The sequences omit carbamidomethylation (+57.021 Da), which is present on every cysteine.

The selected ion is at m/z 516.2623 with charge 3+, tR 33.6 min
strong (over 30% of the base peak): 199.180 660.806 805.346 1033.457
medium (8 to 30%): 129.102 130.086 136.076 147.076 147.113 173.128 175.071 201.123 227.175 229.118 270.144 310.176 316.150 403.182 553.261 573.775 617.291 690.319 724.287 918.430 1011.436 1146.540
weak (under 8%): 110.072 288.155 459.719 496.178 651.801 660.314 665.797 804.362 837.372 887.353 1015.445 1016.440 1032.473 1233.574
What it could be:
1. LLSSLDIDHN(deam)QYK 55%
2. LLSSLDIDHNQ(deam)YK 45%
Interpreted peaks, assuming the first: y1 147.11, y2 310.18, y4 553.26, y5 690.32, y6 805.35, y6 2+ 403.18, y7 918.43, y7 2+ 459.72, y8 1033.46, y9 1146.54, y9 2+ 573.78, y10 1233.57, y10 2+ 617.29, y11 2+ 660.81, b2 227.18, y1-H2O 129.10, y1-NH3 130.09, y2-NH3 2+ 147.08, y8-H2O 1015.45, y8-NH3 1016.44, y11-H2O 2+ 651.80, a2 199.18, internal LS-CO 173.13, internal SS 175.07, internal LS 201.12, internal LD 229.12, internal LSS-H2O 270.14, internal LSS 288.16, internal SLD 316.15, internal DHN(deam)Q 496.18, Imm-H 110.07, Imm-Y 136.08

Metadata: Source organism: Homo sapiens. Sample details: material: right atrium biopsy; clinical group: mitral valve regurgitation; fraction: 7. Proteins were proteolysed with trypsin. Which instrument and fragmentation? Q Exactive and HCD.